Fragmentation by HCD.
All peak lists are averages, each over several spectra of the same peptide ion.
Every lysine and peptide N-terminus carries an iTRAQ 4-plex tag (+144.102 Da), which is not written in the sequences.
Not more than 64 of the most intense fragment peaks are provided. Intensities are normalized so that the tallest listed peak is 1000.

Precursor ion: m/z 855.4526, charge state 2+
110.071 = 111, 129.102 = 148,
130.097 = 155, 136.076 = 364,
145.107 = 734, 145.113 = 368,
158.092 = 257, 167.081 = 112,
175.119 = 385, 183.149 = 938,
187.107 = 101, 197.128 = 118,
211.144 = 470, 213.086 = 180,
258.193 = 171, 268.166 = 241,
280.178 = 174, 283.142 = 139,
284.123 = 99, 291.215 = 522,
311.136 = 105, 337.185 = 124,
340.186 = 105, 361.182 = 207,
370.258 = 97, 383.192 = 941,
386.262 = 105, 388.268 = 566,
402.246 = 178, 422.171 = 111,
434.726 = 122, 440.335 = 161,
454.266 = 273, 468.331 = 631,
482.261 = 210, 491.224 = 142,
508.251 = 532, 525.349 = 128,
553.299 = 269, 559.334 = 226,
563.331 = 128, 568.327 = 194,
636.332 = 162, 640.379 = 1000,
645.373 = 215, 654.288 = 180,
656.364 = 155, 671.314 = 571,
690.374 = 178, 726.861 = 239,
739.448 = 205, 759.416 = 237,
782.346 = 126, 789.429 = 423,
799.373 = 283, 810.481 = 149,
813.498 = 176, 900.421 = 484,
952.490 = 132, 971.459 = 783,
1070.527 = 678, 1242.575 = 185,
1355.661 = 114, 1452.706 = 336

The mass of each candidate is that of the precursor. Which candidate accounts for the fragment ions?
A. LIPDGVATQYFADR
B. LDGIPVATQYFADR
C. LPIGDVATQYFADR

C. Matching the b and y ions to the spectrum gives 16 for A, 14 for B and 18 for C.

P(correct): 99%
Explained peaks:
640.379 → b5
383.192 → internal PIGD
183.149 → internal PI-CO
971.459 → y8
145.107 → intact tag
1070.527 → y9
468.331 → b3
671.314 → y5
508.251 → y4
900.421 → y7
211.144 → internal PI
175.119 → y1
136.076 → imm Y
1452.706 → y13
799.373 → y6
553.299 → internal PIGDVA
158.092 → y1-NH3
268.166 → internal PIG
726.861 → y13++
482.261 → internal PIGDV
361.182 → y3
739.448 → b6
1242.575 → y11
654.288 → y5-NH3
258.193 → b1
440.335 → a3
810.481 → b7
491.224 → y4-NH3
283.142 → internal YF-CO
525.349 → b4
782.346 → y6-NH3
1355.661 → y12
311.136 → internal YF